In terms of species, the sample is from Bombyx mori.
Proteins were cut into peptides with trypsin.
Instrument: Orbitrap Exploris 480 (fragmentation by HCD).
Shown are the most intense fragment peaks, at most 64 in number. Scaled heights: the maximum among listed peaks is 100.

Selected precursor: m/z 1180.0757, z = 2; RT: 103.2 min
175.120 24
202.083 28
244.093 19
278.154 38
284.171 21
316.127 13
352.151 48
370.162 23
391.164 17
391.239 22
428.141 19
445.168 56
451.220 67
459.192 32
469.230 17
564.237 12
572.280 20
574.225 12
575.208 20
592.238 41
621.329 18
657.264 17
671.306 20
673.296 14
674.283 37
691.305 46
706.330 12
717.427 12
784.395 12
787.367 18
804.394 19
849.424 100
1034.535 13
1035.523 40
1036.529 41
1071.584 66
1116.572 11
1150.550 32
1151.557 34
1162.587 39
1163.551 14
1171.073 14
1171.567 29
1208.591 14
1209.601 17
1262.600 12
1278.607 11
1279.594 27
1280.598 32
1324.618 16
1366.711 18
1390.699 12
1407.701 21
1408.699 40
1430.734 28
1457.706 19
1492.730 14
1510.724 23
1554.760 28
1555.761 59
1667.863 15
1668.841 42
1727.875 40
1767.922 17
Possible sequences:
#1 NSNEFVIFKEDSVPMTEIMK via the M+1 peak | near certain, 99%
Theoretical neutral mass: 2357.1283 Da; Matched intensity: 57%; Backbone bonds with an ion: 14 of 19; Observed mass: 2358.137 Da (M+1 peak)
Peak identities:
278.154	y(2)
391.239	y(3)
621.329	y(5)
849.424	y(7)
1035.523	y(9)
1150.550	y(10)
1279.594	y(11)
1407.701	y(12)
1554.760	y(13)
202.083	b(2)
316.127	b(3)
445.168	b(4)
592.238	b(5)
691.305	b(6)
804.394	b(7)
1208.591	b(10)
428.141	b(4)-NH3
574.225	b(5)-H2O
575.208	b(5)-NH3
673.296	b(6)-H2O
674.283	b(6)-NH3
787.367	b(7)-NH3
244.093	NE internal
391.164	NEF internal
459.192	PMTE internal
572.280	PMTEI internal
1036.529	y(9) isotope
1151.557	y(10) isotope
1209.601	b(10) isotope
1280.598	y(11) isotope
1408.699	y(12) isotope
1555.761	y(13) isotope